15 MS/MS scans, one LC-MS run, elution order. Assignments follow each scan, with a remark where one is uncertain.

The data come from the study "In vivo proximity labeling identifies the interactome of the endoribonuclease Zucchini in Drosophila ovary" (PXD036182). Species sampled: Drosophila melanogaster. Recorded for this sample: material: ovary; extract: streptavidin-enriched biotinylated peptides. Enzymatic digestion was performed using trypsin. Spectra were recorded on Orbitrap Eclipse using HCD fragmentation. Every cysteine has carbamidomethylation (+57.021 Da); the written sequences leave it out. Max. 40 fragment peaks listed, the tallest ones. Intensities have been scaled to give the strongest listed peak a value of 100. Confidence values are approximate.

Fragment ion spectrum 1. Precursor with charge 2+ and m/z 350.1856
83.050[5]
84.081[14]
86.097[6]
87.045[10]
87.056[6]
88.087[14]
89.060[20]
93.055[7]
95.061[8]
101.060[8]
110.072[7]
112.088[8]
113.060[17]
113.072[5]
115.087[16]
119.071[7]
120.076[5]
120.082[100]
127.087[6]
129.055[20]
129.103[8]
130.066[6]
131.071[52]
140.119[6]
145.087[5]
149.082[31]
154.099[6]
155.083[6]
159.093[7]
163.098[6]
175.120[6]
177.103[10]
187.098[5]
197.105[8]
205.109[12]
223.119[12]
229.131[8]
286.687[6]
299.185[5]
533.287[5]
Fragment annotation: -
Best match: no peptide assigned

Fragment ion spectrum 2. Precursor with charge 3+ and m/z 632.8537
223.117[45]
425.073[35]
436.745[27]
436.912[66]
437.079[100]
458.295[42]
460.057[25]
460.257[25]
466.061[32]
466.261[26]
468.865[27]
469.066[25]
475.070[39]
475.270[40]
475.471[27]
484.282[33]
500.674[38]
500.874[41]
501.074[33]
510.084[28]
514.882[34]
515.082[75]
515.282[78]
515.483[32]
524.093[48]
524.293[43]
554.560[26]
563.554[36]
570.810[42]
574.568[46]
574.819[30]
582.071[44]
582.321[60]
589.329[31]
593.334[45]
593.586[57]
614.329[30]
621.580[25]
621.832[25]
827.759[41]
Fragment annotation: -
Best match: no confident match

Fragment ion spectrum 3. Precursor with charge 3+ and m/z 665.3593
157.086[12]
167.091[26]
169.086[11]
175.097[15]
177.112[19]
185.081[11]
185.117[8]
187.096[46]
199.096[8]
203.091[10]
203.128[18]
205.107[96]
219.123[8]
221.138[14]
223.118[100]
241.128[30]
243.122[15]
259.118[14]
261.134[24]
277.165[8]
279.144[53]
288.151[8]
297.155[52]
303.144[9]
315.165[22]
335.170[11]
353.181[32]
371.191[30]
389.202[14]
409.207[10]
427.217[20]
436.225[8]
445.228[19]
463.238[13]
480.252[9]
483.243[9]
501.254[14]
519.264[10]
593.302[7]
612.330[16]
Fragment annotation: -
Best match: no reliable match

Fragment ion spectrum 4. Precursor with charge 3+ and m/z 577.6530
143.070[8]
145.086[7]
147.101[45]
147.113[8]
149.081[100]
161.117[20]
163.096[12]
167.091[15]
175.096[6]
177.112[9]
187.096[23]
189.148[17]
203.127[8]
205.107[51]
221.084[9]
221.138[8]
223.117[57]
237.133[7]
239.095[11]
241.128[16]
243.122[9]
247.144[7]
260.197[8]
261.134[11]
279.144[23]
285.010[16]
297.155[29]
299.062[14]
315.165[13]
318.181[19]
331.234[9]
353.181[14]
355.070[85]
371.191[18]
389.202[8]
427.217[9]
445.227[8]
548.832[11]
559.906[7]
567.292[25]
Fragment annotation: -
Best match: none found

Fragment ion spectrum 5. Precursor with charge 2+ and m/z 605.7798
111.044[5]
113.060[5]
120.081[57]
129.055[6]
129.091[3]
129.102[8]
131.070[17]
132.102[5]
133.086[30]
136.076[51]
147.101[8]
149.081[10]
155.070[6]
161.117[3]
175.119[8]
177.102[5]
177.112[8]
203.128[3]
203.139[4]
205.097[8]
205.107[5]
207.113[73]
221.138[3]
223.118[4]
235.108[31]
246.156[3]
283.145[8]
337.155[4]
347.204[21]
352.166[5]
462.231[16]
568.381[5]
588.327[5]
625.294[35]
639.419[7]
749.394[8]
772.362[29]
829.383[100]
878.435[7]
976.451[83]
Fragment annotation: -
Best match: unidentified

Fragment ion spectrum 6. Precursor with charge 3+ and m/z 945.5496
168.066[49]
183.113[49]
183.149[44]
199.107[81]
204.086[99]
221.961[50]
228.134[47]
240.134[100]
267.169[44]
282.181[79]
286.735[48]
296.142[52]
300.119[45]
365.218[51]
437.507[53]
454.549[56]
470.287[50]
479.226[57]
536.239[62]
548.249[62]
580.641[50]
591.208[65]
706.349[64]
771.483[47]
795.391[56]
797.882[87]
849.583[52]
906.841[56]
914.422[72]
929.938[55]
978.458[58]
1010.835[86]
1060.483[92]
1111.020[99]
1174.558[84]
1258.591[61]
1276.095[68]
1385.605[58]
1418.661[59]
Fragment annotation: -
Best match: no peptide assigned

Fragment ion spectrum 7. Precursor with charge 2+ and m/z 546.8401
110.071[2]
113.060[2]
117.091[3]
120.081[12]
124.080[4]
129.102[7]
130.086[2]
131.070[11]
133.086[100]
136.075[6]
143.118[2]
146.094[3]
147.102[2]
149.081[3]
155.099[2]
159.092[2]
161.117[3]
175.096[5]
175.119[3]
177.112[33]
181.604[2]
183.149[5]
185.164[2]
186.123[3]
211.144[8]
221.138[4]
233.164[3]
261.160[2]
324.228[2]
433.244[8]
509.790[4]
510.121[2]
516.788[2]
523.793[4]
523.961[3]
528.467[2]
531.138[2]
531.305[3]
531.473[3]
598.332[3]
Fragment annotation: -
Best match: unknown

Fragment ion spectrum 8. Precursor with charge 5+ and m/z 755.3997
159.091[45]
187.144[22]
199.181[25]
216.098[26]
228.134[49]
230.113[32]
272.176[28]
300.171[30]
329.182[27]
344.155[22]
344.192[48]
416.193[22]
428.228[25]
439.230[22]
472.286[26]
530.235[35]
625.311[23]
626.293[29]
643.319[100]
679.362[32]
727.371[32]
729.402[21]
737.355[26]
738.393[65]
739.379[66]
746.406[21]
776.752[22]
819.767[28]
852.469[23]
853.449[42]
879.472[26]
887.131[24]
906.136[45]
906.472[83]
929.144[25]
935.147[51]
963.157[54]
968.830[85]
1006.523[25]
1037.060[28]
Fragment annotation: -
Best match: no confident match

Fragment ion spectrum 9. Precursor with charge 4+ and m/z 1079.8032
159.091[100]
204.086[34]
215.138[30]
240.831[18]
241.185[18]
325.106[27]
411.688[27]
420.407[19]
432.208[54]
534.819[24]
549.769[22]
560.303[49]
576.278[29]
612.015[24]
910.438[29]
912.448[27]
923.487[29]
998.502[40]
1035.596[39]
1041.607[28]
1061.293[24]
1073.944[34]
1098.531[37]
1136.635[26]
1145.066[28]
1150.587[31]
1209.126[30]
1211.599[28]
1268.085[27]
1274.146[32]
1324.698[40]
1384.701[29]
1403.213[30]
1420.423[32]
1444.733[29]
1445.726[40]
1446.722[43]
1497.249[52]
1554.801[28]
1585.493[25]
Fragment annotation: -
Best match: unassigned

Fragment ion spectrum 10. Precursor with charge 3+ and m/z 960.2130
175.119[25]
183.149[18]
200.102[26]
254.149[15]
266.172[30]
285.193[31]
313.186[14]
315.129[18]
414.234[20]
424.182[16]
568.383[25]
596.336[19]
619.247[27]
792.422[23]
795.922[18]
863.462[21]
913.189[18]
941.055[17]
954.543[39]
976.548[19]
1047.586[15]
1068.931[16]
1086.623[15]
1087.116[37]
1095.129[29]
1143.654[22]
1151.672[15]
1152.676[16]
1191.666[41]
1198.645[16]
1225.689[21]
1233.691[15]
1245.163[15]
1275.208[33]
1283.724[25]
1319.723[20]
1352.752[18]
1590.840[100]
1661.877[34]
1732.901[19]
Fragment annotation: y1 175.119; y19++ 1095.129; y20++ 1151.672; y22++ 1283.724; b3 200.102; b4 313.186; b5 414.234; b25++ 1352.752; y17-NH3++ 941.055; y19-NH3++ 1086.623; y22-NH3++ 1275.208; a4 285.193; precursor-NH3+++ 954.543; y19-NH3++ isotope 1087.116
Best match: AAGITYIQYSNIAARILRESLKTGLR (60%); alternatively none of these (40%)

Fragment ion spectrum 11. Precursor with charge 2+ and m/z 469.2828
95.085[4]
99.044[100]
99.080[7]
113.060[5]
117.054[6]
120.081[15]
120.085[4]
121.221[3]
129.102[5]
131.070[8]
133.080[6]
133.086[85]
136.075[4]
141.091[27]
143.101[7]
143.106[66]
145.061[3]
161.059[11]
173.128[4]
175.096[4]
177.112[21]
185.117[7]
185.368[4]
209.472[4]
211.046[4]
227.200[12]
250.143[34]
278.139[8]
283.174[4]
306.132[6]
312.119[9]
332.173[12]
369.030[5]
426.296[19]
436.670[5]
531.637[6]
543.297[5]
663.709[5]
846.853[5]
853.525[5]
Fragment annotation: -
Best match: not identified

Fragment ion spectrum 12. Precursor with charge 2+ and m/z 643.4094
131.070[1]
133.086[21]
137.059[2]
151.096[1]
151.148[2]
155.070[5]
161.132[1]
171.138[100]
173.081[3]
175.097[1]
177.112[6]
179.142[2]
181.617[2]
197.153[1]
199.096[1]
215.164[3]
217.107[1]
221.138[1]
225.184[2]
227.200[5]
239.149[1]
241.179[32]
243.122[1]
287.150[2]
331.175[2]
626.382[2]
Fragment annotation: -
Best match: no peptide assigned

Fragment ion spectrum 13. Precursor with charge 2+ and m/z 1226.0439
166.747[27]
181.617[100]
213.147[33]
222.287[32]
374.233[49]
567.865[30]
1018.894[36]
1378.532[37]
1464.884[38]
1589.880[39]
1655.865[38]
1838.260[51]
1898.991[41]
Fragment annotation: -
Best match: unidentified

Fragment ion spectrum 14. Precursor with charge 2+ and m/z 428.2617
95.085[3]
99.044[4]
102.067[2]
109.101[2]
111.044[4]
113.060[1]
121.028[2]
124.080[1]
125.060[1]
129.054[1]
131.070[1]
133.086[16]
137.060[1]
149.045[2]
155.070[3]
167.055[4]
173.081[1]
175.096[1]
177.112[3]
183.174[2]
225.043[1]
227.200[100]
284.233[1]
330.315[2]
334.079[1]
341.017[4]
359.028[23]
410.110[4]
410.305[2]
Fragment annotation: -
Best match: no reliable match

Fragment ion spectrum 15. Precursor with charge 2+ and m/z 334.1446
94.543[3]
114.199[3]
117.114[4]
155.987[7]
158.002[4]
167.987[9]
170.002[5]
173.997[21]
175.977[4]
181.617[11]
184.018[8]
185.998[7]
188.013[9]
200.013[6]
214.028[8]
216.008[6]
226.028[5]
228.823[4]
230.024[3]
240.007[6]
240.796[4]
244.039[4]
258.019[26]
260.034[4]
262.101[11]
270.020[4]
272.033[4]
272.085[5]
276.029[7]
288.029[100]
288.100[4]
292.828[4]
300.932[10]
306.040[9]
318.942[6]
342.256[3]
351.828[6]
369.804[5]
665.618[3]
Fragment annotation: -
Best match: unassigned